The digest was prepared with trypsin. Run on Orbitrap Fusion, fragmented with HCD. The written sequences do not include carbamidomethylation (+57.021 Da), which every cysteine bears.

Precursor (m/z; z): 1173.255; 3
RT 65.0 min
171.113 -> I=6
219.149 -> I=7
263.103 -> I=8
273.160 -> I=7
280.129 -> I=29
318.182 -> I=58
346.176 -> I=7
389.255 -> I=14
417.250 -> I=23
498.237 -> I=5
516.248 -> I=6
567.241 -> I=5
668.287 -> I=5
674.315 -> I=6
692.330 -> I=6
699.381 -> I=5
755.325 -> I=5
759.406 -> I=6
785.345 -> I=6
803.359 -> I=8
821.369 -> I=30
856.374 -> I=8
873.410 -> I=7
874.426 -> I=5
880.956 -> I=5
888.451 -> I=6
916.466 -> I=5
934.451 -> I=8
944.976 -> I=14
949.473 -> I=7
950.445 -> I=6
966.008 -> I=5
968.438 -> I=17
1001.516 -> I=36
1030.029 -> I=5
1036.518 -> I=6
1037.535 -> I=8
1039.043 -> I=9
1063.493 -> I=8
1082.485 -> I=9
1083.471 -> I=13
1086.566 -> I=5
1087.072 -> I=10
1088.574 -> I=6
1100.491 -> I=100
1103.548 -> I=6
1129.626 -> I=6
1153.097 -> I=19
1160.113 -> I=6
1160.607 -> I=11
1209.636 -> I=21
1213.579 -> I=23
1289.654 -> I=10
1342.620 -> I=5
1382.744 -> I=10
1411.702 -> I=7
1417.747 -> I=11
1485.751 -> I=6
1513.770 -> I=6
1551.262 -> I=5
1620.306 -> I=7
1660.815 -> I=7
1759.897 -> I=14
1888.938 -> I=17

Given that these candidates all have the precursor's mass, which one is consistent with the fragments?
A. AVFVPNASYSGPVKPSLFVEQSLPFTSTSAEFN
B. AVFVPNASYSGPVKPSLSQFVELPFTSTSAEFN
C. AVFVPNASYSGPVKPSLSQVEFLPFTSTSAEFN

B; AVFVPNASYSGPVKPSLSQFVELPFTSTSAEFN. Matched b and y ions by option: 18 for A, 21 for B and 18 for C.

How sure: confident
Assignments: 280.13 -> y2 +FN; 567.24 -> y5 +SAE; 668.29 -> y6 +T; 755.33 -> y7 +S; 856.37 -> y8 +T; 1100.49 -> y10 +PF; 1213.58 -> y11 +L; 1342.62 -> y12 +E; 1551.26 -> y29^2+; 171.11 -> b2 +AV; 318.18 -> b3 +F; 417.25 -> b4 +V; 699.38 -> b7 +PNA; 949.47 -> b9 +SY; 1036.52 -> b10 +S; 1289.65 -> b13 +GPV; 1417.75 -> b14 +K; 1039.04 -> b20^2+; 1088.57 -> b21^2+ +V; 1153.10 -> b22^2+ +E; 1209.64 -> b23^2+ +L; 263.10 -> y2-NH3; 1082.49 -> y10-H2O; 1083.47 -> y10-NH3; 1030.03 -> b20-H2O^2+; 389.26 -> a4; 346.18 -> int(PFT)